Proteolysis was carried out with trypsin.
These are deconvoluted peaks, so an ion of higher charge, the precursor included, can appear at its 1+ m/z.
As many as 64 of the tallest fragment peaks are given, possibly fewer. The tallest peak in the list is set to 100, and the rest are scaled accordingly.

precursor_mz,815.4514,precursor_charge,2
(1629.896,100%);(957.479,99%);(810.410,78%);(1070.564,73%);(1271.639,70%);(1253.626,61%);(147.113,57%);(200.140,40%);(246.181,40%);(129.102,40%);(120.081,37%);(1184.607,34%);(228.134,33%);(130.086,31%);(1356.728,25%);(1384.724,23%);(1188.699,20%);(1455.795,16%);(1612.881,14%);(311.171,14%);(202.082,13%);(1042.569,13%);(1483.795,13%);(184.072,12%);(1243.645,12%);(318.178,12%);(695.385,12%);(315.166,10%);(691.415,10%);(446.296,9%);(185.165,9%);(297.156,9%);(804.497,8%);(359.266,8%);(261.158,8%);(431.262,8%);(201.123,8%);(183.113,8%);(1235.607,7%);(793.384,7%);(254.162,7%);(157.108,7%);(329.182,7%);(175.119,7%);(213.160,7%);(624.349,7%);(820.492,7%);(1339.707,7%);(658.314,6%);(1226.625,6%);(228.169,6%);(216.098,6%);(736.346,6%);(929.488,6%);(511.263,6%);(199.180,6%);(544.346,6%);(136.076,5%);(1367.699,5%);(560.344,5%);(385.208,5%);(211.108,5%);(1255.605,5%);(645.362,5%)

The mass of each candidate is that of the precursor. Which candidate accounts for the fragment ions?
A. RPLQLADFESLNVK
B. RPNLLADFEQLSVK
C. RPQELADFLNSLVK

Answer: C
Tally of matched b and y ions: 7 for A, 7 for B and 17 for C.

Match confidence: 0.99
Peak labels: 1629.896 -> precursor | 957.479 -> b8 | 810.410 -> b7 | 1070.564 -> b9 | 1271.639 -> b11 | 1253.626 -> b11-H2O | 147.113 -> y1 | 200.140 -> int LN-CO | 246.181 -> y2 | 129.102 -> y1-H2O | 120.081 -> immonium F | 1184.607 -> b10 | 228.134 -> int LN | 130.086 -> y1-NH3 | 1356.728 -> a12 | 1384.724 -> b12 | 1455.795 -> y13-H2O | 202.082 -> int NS | 1042.569 -> a9 | 1483.795 -> b13 | 184.072 -> int NS-H2O | 1243.645 -> a11 | 695.385 -> b6 | 315.166 -> int LNS | 446.296 -> y4 | 185.165 -> int LV-CO | 297.156 -> int LNS-H2O | 359.266 -> y3 | 261.158 -> int FL | 201.123 -> int SL | 183.113 -> int SL-H2O | 793.384 -> b7-NH3 | 254.162 -> b2 | 213.160 -> int LV | 624.349 -> b5 | 820.492 -> y7 | 228.169 -> y2-H2O | 929.488 -> a8 | 511.263 -> b4 | 1367.699 -> b12-NH3 | 560.344 -> y5